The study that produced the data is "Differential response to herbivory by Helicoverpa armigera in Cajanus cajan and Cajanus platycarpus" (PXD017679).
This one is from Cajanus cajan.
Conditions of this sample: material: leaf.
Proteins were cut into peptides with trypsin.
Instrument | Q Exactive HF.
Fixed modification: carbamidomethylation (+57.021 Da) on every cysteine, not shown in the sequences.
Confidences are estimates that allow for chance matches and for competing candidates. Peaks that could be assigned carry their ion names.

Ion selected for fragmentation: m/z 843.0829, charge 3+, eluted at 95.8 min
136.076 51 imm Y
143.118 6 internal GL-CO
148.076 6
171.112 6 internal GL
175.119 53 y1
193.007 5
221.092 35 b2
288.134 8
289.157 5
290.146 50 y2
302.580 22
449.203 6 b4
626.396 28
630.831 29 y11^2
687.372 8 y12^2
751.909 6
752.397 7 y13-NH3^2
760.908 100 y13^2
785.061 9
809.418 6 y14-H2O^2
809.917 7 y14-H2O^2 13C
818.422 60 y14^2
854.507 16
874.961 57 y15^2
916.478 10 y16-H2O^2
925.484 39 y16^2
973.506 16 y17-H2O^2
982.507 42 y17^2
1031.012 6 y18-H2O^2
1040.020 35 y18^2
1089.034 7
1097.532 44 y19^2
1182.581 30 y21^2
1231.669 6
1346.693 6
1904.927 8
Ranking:
  YGLDDNTIDFIGHALALHRDDR (prob. 0.99)
PTMs: none
Formula: C110H167N33O36
Calculated mass: 2526.2251 Da
Precursor mass error: +0.7 ppm
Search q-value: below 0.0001
Species: Cajanus cajan
Measured neutral mass: 2526.227 Da
Residues the ladder does not order: G12-D20